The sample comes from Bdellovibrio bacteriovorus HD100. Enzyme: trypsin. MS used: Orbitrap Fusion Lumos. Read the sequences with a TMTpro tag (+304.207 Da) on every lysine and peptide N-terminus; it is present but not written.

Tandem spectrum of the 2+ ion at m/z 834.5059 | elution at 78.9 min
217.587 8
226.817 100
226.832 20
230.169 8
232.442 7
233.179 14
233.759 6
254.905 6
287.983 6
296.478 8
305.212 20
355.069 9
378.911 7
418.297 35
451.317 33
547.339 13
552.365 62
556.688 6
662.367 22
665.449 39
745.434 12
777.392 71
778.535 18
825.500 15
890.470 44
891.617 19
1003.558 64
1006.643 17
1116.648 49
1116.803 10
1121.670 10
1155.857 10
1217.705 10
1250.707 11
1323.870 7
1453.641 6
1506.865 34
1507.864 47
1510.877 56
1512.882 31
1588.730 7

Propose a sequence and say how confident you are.
1) LEDDILITK - 99%

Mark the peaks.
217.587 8 ?
226.817 100 ?
226.832 20 ?
230.169 8 ?
232.442 7 ?
233.179 14 ?
233.759 6 ?
254.905 6 ?
287.983 6 ?
296.478 8 ?
305.212 20 cleaved tag
355.069 9 ?
378.911 7 ?
418.297 35 b_1
451.317 33 y_1
547.339 13 b_2
552.365 62 y_2
556.688 6 ?
662.367 22 b_3
665.449 39 y_3
745.434 12 ?
777.392 71 b_4
778.535 18 y_4
825.500 15 precursor-H2O^2
890.470 44 b_5
891.617 19 y_5
1003.558 64 b_6
1006.643 17 y_6
1116.648 49 b_7
1116.803 10 ?
1121.670 10 y_7
1155.857 10 ?
1217.705 10 ?
1250.707 11 y_8
1323.870 7 ?
1453.641 6 ?
1506.865 34 ?
1507.864 47 ?
1510.877 56 ?
1512.882 31 ?
1588.730 7 ?

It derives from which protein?
Xaa-Pro aminopeptidase (B9G79_11905, A0A1Z3N9S9), residues 404 to 412.

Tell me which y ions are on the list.
y1, y2, y3, y4, y5, y6, y7 and y8.

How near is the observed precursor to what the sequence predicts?
The error is -1.8 ppm, given a calculated m/z of 834.5074.